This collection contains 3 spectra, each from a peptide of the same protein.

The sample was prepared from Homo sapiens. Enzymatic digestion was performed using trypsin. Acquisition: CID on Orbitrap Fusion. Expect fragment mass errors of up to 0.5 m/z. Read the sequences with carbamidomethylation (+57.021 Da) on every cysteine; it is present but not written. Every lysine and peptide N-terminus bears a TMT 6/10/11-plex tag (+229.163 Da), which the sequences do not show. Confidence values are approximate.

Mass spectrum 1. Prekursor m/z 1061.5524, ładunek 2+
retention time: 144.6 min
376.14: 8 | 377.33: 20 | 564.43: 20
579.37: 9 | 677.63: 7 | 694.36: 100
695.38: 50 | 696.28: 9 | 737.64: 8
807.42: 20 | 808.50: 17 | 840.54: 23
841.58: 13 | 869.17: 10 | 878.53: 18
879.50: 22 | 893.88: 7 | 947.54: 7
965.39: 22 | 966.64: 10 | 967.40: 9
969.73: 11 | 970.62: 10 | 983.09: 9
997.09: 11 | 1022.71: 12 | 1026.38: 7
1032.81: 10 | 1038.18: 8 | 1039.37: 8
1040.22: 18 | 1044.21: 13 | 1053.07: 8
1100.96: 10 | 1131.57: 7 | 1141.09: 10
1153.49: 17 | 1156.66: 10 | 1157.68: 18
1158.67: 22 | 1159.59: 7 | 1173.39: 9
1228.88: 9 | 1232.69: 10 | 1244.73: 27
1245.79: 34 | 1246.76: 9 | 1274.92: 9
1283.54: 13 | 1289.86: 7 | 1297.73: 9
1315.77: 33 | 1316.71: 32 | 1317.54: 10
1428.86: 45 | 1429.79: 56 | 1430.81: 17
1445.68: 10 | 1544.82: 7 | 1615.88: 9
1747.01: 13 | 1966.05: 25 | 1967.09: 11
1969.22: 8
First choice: FMADIASGMEYLSTK
Estimated probability: 0.99
Assignments: b1 at 377.33, y3 at 564.43, b3 at 579.37, y4 at 677.63, b4 at 694.36, b4 iso1 at 695.38, b5 at 807.42, y5 at 840.54, y5 iso1 at 841.58, b6 at 878.53, b7-18 at 947.54, y6 at 969.73, b8 at 1022.71, b9 at 1153.49, y8 at 1157.68, y9 at 1244.73, y10-18 at 1297.73, y10 at 1315.77, y10 iso1 at 1316.71, y11 at 1428.86, b11 at 1445.68, b14 at 1747.01

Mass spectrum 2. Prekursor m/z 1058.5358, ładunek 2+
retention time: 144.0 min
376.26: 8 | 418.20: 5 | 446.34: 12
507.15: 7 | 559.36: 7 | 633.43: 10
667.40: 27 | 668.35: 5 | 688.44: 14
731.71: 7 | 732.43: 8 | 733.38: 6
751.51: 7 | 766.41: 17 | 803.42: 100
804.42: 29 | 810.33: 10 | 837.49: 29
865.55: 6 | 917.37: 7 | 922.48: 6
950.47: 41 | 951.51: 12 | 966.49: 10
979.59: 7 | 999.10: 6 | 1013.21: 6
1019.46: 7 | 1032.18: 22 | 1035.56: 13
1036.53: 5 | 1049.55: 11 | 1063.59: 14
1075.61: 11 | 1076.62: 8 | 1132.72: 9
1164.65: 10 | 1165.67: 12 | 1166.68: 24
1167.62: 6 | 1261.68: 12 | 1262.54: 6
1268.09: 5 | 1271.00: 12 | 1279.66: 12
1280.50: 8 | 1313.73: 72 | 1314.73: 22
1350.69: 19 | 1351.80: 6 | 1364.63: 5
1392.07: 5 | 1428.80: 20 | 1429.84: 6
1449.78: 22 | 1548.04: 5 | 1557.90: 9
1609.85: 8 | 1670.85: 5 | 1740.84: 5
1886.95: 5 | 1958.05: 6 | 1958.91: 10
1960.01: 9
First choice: SELEDFLSEAVCMK
Estimated probability: 0.99
Assignments: y1 at 376.26, a2 at 418.20, b2 at 446.34, b3 at 559.36, y3 at 667.40, y3 iso1 at 668.35, b4 at 688.44, y4 at 766.41, b5 at 803.42, b5 iso1 at 804.42, y5 at 837.49, a6 at 922.48, b6 at 950.47, b6 iso1 at 951.51, y6 at 966.49, y7-18 or a7 at 1035.56, parent-18^2 at 1049.55, b7 at 1063.59, b8-18 at 1132.72, y8 at 1166.68, y8 iso1 at 1167.62, b9-18 at 1261.68, b9-18 iso1 at 1262.54, b9 at 1279.66, b9 iso1 at 1280.50, y9 at 1313.73, y9 iso1 at 1314.73, b10 at 1350.69, b10 iso1 at 1351.80, y10 at 1428.80, y10 iso1 at 1429.84, b11 at 1449.78, y11 at 1557.90, b12 at 1609.85, y12 at 1670.85, b13 at 1740.84

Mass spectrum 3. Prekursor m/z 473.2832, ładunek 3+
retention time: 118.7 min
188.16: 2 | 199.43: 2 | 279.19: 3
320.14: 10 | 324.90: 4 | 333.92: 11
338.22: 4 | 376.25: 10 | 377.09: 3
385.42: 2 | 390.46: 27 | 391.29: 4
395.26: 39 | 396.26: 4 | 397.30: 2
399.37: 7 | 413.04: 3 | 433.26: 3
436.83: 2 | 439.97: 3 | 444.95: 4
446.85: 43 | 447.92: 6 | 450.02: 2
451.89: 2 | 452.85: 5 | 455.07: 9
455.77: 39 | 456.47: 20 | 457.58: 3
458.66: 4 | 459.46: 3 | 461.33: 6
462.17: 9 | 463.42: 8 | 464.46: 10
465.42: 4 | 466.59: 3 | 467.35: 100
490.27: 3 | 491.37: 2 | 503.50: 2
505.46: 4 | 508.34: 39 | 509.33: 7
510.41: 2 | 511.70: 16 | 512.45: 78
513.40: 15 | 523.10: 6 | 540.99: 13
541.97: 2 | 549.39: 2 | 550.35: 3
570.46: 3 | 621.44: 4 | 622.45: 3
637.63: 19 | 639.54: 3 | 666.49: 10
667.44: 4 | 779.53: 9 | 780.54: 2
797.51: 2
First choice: APLQGTLLGYR
Estimated probability: 0.99
Assignments: y2-18 or b4^2 at 320.14, y2 at 338.22, y7^2 or b6-18^2 at 390.46, y3 at 395.26, y3 iso1 at 396.26, b7-18^2 at 446.85, b7^2 at 455.77, parent-18^3 at 467.35, y4 at 508.34, y4 iso1 at 509.33, b8^2 at 512.45, b9^2 at 540.99, b4 at 639.54, y7 at 779.53, y7 iso1 at 780.54, b6 at 797.51

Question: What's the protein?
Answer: Tyrosine-protein kinase receptor UFO (AXL, P30530).

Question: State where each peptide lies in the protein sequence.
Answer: APLQGTLLGYR (358-368), SELEDFLSEAVCMK (577-590), FMADIASGMEYLSTK (652-666).

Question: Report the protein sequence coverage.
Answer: In residues: 40 of 894, or 4%.